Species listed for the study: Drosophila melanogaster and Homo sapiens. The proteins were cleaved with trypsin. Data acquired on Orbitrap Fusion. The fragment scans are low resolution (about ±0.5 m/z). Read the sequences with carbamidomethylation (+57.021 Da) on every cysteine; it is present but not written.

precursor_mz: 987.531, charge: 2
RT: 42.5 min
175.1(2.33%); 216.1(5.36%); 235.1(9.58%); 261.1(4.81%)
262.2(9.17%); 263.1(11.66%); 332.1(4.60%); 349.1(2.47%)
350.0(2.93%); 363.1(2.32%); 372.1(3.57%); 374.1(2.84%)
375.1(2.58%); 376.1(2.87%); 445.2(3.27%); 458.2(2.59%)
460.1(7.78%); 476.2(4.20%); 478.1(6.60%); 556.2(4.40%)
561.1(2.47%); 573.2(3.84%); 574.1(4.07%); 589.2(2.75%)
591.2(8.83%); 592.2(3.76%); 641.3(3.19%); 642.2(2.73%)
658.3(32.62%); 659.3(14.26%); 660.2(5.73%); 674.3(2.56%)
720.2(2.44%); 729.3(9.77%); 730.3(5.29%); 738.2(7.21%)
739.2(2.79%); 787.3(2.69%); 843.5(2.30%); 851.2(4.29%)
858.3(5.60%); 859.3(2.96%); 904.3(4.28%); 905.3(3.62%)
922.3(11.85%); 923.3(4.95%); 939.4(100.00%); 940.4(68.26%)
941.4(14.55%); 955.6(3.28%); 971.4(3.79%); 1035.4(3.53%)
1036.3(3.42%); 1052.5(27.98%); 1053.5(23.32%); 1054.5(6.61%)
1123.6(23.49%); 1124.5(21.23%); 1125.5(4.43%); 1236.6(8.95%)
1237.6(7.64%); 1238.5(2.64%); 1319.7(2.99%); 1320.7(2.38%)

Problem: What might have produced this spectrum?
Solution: DFSQLM(ox)LALPLAPWISR
Confidence: confident

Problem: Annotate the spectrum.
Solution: 175.1 (y1); 235.1 (a2); 262.2 (y2); 263.1 (b2); 332.1 (b3-H2O); 350.0 (b3); 375.1 (y3); 460.1 (b4-H2O); 478.1 (b4); 561.1 (y4); 573.2 (b5-H2O); 574.1 (b5-NH3); 591.2 (b5); 592.2 (b5 iso1); 641.3 (y5-NH3); 658.3 (y5); 659.3 (y5 iso1); 720.2 (b6-H2O); 729.3 (y6); 730.3 (y6 iso1); 738.2 (b6); 739.2 (b6 iso1); 851.2 (b7); 904.3 (b8-H2O); 922.3 (b8); 923.3 (b8 iso1); 939.4 (y8); 940.4 (y8 iso1); 1035.4 (b9); 1052.5 (y9); 1053.5 (y9 iso1); 1123.6 (y10); 1236.6 (y11); 1237.6 (y11 iso1)

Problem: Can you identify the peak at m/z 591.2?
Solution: Identity of m/z 591.2: b5 - the first 5 residues (DFSQL), charge 1+.